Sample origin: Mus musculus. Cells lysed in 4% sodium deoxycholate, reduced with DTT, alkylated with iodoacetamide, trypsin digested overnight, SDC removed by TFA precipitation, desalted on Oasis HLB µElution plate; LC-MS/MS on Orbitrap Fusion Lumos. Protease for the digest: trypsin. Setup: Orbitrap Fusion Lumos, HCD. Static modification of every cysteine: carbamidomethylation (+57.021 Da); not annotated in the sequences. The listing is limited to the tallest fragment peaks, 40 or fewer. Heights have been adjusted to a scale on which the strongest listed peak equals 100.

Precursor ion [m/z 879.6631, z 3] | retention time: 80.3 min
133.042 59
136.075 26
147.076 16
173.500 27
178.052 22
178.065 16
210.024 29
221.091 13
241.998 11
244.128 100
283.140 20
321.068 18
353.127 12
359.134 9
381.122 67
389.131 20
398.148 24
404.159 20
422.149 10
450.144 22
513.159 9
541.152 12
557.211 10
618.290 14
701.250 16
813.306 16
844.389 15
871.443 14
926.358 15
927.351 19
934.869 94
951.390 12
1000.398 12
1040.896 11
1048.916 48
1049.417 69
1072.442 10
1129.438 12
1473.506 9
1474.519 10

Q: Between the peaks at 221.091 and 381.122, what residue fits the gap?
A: The gap is 160.031, which matches cysteine (C) with carbamidomethylation, residue mass 160.031.

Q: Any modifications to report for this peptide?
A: No, nothing to report.

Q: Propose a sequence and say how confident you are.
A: YGCCPMPNAICCSDHLHCCPQ
Match probability: 0.99

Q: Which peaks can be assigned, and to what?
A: imm(C(cam)) (133.042) | imm(Y) (136.075) | y1 (147.076) | b2 (221.091) | y2 (244.128) | int. PNA (283.140) | int. CC (321.068) | a3 (353.127) | b3 (381.122) | int. CPM (389.131) | y3 (404.159) | a4 (513.159) | b4 (541.152) | y5 (701.250) | y15-NH3 2+ (926.358) | y15 2+ (934.869) | y7 (951.390) | y17 2+ (1048.916) | y17 2+ isotope (1049.417) | y11 (1473.506) | y11 isotope (1474.519)